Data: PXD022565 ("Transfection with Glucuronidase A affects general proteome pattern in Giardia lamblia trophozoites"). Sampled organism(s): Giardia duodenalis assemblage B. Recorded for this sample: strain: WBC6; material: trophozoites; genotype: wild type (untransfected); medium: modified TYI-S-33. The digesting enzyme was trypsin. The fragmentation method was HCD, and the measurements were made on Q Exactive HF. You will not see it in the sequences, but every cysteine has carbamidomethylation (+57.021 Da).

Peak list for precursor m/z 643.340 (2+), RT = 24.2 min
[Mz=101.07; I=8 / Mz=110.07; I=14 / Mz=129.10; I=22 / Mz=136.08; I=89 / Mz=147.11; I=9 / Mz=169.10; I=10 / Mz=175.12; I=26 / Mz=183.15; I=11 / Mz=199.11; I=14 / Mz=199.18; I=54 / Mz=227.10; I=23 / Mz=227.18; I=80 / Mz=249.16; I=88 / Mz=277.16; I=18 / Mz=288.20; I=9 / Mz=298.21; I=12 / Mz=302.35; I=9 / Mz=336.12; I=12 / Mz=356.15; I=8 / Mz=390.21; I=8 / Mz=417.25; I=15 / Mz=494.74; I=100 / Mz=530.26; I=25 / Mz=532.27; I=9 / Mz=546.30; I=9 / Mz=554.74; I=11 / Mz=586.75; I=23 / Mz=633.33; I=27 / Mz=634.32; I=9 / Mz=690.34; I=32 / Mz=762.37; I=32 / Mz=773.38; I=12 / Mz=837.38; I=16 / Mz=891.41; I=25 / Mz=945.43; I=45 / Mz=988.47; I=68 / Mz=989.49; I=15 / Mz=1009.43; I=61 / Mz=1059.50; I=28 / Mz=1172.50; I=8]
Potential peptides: {"LLAPEESGVTNR": "99%"}
Monoisotopic mass: 1284.6674 Da
Bond coverage: 8 of 11
Observed mass: 1284.665 Da
Peak labels: 169.10 [AP internal], 175.12 [y1], 199.11 [PE-CO internal], 199.18 [a2], 227.10 [PE internal], 227.18 [b2], 298.21 [b3], 356.15 [PEE internal], 390.21 [y3], 494.74 [y9(2+)], 530.26 [y10(2+)], 546.30 [y5], 633.33 [y6], 762.37 [y7], 891.41 [y8], 988.47 [y9], 1059.50 [y10]
Apparently also in the isolation window: IYGDM(ox)GTDIER (2+, m/z 643.29): 277.16 [b2], 417.25 [y3], 532.27 [y4], 690.34 [y6], 837.38 [y7], 1009.43 [y9]